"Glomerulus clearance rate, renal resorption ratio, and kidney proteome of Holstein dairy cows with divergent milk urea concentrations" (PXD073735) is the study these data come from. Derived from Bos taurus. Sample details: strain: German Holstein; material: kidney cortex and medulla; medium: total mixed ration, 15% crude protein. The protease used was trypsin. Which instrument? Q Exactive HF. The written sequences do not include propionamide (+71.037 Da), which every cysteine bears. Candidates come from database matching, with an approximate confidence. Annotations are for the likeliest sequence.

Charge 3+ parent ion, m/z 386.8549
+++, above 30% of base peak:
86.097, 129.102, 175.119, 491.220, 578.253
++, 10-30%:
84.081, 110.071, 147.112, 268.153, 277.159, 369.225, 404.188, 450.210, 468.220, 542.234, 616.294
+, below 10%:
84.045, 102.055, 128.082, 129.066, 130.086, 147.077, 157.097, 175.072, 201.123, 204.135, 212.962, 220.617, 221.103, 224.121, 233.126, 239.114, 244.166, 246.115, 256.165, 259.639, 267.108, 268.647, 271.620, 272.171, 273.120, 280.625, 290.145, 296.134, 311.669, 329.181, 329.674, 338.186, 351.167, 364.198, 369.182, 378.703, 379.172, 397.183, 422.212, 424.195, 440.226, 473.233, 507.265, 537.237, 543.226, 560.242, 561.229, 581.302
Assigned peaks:
y1 +R 175.119
y2 +D 290.145
y3 +N 404.188
y4 +S 491.220
y4^2+ 246.115
y5 +S 578.253
b3 +GTH 296.134
b4 +T 397.183
b5 +A 468.220
b6 +I 581.302
y2-17 273.120
y5-18 560.242
y5-17 561.229
y5-18^2+ 280.625
b4-18 379.172
b5-18 450.210
b8-18^2+ 369.182
a5 440.226
internal SS-28 147.077
internal SS 175.072
internal IS 201.123
internal TH-18 221.103
internal TH 239.114
imm(L/I) 86.097
imm(H) 110.071
Likeliest peptide: GTHTAISSNDR [near certain]
Calculated mass: 1157.5425 Da | Explained intensity: 57% | Bonds covered: 8 of 10 | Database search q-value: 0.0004 | Protein: Aminopeptidase (ERAP1, A0AAA9S835) | Position in protein: 637-647 | Measured neutral mass: 1157.543 Da